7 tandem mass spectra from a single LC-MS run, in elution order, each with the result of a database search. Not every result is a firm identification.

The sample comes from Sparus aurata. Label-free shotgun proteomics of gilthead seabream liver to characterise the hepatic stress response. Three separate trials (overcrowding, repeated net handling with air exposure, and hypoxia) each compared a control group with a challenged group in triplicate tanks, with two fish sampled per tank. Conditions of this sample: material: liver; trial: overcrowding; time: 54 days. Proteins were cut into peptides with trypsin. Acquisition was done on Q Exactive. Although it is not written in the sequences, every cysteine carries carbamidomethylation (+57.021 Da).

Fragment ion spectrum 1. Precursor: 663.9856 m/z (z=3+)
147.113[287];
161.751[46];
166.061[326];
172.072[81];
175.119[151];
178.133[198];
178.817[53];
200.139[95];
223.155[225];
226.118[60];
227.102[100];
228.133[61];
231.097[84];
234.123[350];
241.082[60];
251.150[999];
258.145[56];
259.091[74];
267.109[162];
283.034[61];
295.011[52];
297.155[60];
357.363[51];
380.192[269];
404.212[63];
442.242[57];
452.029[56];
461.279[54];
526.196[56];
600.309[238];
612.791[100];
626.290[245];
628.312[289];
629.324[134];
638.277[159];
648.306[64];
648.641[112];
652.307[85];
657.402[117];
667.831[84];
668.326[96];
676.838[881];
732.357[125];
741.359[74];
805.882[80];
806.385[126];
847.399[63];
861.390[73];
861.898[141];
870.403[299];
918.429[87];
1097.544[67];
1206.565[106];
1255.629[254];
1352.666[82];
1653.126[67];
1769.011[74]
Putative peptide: LHEEEPPQNMRPGAAGEK
Assignment confidence: 0.90
Explained intensity: 66%
Protein's organism: Sparus aurata
Neutral mass: 1988.935 Da
Residues the ladder does not order: P7-R11, P12-A14, A15-E17
Assigned peaks: 147.113 = y1, 223.155 = a2, 226.118 = int(PQ), 227.102 = int(EP), 231.097 = int(EE-CO), 241.082 = int(EE-H2O), 251.150 = b2, 258.145 = y2-H2O, 259.091 = int(EE), 267.109 = int(HE), 297.155 = int(PGAA), 380.192 = b3, 404.212 = y4, 626.290 = y17^3, 628.312 = y12^2, 629.324 = y7, 638.277 = b5, 667.831 = y13-H2O^2, 668.326 = y13-NH3^2, 676.838 = y13^2, 732.357 = y14-H2O^2, 741.359 = y14^2, 805.882 = y15^2, 806.385 = y15^2+i, 861.390 = y16-H2O^2, 861.898 = y16-H2O^2+i, 870.403 = y16^2, 1255.629 = y12, 1352.666 = y13

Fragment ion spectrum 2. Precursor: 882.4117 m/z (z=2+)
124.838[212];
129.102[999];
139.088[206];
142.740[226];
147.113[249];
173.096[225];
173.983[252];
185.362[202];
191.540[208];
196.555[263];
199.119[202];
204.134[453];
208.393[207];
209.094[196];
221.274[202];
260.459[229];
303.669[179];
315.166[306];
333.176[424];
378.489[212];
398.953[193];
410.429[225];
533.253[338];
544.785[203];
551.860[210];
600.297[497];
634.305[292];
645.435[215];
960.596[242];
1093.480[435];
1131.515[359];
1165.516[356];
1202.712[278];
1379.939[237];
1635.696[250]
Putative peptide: KVEQDAGCLETAEEGK
Assignment confidence: 0.99
Explained intensity: 40%
Protein's organism: Sparus aurata
Neutral mass: 1762.809 Da
Residues the ladder does not order: K1-D5, G7-E10, A12-E13
Assigned peaks: 129.102 = y1-H2O, 147.113 = y1, 204.134 = y2, 315.166 = y3-H2O, 333.176 = y3, 533.253 = y5, 600.297 = b5, 634.305 = y6, 1093.480 = y10

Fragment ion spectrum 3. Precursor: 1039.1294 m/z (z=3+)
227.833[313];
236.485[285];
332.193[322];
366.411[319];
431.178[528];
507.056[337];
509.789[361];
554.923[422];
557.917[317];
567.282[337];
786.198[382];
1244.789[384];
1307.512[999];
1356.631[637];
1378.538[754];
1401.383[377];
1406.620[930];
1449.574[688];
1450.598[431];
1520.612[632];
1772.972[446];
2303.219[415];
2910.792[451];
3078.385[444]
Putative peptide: SPPESTKPASTADSPAAAAAEEEEEDESSPK
Assignment confidence: 0.60
Neutral mass: 3114.366 Da
Assigned peaks: 1307.512 = y11, 1378.538 = y12, 1449.574 = y13, 1520.612 = y14

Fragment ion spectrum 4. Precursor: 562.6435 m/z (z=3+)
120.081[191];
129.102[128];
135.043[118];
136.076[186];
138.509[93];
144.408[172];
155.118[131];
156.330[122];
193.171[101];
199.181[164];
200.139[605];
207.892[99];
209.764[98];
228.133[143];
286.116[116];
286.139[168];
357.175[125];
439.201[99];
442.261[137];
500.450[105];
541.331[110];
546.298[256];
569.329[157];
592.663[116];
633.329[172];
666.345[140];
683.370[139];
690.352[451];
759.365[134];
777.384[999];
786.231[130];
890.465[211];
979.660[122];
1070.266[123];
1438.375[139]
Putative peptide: NIAGEVVLISGSGSGIGR
Assignment confidence: 0.90
Explained intensity: 55%
Protein's organism: Sparus aurata
Neutral mass: 1684.909 Da
Residues the ladder does not order: N1-I2, A3-V7, G13-R18
Assigned peaks: 200.139 = a2, 228.133 = b2, 286.139 = int(GEV), 357.175 = int(AGEV), 546.298 = y6, 633.329 = y7, 666.345 = b7-NH3, 683.370 = b7, 690.352 = y8, 759.365 = y9-H2O, 777.384 = y9, 890.465 = y10

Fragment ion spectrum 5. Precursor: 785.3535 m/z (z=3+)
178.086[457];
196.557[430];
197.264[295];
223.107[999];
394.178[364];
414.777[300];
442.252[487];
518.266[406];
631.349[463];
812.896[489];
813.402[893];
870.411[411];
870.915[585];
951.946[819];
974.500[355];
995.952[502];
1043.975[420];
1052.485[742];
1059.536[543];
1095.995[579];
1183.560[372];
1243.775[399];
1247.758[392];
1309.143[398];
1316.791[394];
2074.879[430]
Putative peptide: YSNSYDMFMRGEEILSGAQR
Assignment confidence: 0.90
Explained intensity: 57%
Protein's organism: Sparus aurata
Neutral mass: 2353.039 Da
Residues the ladder does not order: N3-S4, M7-R10, G11-I14, S16-R20
Assigned peaks: 223.107 = a2, 518.266 = y5, 631.349 = y6, 812.896 = y14^2, 813.402 = y14^2+i, 870.411 = y15^2, 870.915 = y15^2+i, 951.946 = y16^2, 1043.975 = y18-NH3^2, 1052.485 = y18^2, 1059.536 = y10, 1095.995 = y19^2

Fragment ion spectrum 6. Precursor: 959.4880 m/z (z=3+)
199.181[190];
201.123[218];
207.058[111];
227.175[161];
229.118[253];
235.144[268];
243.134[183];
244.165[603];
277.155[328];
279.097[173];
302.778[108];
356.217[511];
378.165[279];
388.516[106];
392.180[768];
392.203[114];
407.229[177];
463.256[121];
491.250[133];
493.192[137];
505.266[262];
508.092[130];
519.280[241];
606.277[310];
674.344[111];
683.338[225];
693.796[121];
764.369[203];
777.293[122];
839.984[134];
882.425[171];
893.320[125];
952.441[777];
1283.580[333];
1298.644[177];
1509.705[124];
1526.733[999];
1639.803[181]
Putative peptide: LDYVDLYIIELPMAFKPGDEFYPK
Assignment confidence: 0.99
Explained intensity: 80%
Protein's organism: Sparus aurata
Neutral mass: 2875.442 Da
Residues the ladder does not order: L1-D2, L6-Y7, I8-E10, P12-M13, A14-K16, P17-D19, E20-F21, P23-K24
Assigned peaks: 199.181 = int(II-CO), 201.123 = a2, 227.175 = int(II), 229.118 = b2, 243.134 = int(IE), 244.165 = y2, 277.155 = int(LY), 279.097 = int(DY), 356.217 = int(IIE), 378.165 = int(DYV), 392.180 = b3, 407.229 = y3, 463.256 = a4, 491.250 = b4, 493.192 = int(DYVD), 505.266 = int(DLYI), 519.280 = int(YIIE), 606.277 = b5, 683.338 = y5, 882.425 = b7, 952.441 = y8, 1298.644 = y11, 1509.705 = y13-NH3, 1526.733 = y13, 1639.803 = y14

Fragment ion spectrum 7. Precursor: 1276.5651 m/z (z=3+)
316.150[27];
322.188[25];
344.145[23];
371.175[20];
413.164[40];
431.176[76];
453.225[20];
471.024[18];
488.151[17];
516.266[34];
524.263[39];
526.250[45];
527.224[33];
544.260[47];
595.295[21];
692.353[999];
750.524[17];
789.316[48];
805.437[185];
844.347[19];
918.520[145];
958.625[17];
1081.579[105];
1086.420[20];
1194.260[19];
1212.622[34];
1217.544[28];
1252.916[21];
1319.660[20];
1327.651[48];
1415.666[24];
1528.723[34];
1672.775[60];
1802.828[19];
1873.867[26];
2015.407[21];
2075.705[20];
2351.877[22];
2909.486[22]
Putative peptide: SIDDLPEWNFDGSSTYQAEGSNSDMYLIPAAMFR
Assignment confidence: 0.90
Explained intensity: 87%
Protein's organism: Sparus aurata
Neutral mass: 3826.673 Da
Residues the ladder does not order: S1-D3, P6-F10, D11-E19, G20-S21, N22-S23, F33-R34
Assigned peaks: 316.150 = b3, 322.188 = y2, 344.145 = int(IDD), 371.175 = int(PAAM), 413.164 = b4-H2O, 431.176 = b4, 453.225 = y3, 516.266 = a5, 524.263 = y4, 526.250 = b5-H2O, 527.224 = int(PEWN), 544.260 = b5, 595.295 = y5, 692.353 = y6, 789.316 = int(PEWNFD), 805.437 = y7, 918.520 = y8, 1081.579 = y9, 1212.622 = y10, 1217.544 = b10, 1327.651 = y11, 1528.723 = y13, 1672.775 = y15